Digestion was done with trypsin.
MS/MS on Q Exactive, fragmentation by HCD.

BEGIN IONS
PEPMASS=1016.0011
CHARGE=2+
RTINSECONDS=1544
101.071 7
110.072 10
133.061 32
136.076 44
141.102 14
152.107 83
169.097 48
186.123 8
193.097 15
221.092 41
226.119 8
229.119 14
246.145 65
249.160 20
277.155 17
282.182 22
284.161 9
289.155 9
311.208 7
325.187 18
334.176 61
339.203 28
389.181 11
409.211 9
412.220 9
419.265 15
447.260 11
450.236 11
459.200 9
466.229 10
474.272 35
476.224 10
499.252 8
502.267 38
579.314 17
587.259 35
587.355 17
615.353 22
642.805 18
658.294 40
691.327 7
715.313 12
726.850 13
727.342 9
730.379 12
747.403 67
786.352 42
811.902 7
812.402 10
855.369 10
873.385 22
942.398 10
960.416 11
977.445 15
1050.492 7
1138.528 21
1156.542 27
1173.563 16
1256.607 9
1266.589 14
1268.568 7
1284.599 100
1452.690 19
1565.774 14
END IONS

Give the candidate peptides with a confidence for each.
{"SFSHQAGASSK(cr)QPALGYLN": "very high, 99%"}

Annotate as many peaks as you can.
b12+ (1284.599); y7+ (747.403); y2+ (246.145); internal-LGY (334.176); internal-PA (169.097); Y immonium (136.076); b8+ (786.352); internal-GY (221.092); b6+ (658.294); internal-PALGY (502.267); b5+ (587.259); y1+ (133.061); internal-PALG (339.203); b11+ (1156.542); b9+ (873.385); internal-PAL (282.182); internal-PALGYL (615.353); b11-H2O+ (1138.528); internal-YL-CO (249.160); b14+ (1452.690); internal-K(cr)Q (325.187); b12++ (642.805); y5+ (579.314); internal-YL (277.155); internal-GY-CO (193.097); internal-PA-CO (141.102); b15+ (1565.774); b12-H2O+ (1266.589); y2-NH3+ (229.119); b14++ (726.850); y7-NH3+ (730.379); b7+ (715.313); internal-LGYL (447.260); b10+ (960.416); b10-H2O+ (942.398); H immonium (110.072); y4+ (466.229); b9-H2O+ (855.369); b16++ iso1 (812.402); internal-SK(cr)Q (412.220); a12+ (1256.607); b4+ (459.200); y3+ (409.211); internal-SK(cr) (284.161); internal-SSK(cr)Q (499.252); internal-QP (226.119); b13++ (691.327); Q immonium (101.071); b16++ (811.902)

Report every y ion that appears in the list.
y1, y2, y3, y4, y5 and y7.

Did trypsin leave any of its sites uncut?
No.

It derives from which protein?
Small ribosomal subunit protein uS7 (rpsG, P02359), residues 161 to 179.

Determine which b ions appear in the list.
b4, b5, b6, b7, b8, b9, b10, b11, b12, b13, b14, b15 and b16.